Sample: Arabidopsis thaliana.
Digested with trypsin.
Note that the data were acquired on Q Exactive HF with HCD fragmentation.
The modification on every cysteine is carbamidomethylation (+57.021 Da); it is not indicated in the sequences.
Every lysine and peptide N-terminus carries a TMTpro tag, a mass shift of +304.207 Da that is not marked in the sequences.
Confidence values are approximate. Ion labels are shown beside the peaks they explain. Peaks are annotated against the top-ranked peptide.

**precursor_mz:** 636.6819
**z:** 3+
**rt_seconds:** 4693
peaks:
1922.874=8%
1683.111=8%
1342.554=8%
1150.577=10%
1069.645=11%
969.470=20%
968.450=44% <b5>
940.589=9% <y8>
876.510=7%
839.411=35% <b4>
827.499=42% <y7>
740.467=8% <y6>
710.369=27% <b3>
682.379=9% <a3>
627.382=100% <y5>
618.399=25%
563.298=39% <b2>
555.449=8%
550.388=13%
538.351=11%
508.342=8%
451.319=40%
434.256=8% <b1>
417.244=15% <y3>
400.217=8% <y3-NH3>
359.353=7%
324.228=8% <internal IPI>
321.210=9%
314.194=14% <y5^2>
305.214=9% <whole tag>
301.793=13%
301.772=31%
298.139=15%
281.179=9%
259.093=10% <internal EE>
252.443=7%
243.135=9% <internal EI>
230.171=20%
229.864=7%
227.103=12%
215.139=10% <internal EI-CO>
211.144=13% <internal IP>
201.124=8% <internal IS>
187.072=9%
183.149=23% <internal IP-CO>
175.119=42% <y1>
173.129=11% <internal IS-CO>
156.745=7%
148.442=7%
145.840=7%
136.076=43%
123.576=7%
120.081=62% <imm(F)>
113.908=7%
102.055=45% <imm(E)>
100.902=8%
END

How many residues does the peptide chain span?
13 residues in total.

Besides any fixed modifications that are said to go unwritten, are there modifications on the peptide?
The answer is no.

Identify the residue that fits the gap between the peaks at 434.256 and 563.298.
With a residue mass of 129.043, glutamate (E) matches the gap of 129.042.

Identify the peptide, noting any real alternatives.
EEFEEISIPILER
Estimated confidence: 0.99

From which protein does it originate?
Heat shock 70 kDa protein 14 (HSP70-14, Q9S7C0), residues 301 to 313 (shared; other genes: 7).

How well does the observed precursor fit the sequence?
Calculation gives m/z 636.6810, hence an error of +1.4 ppm.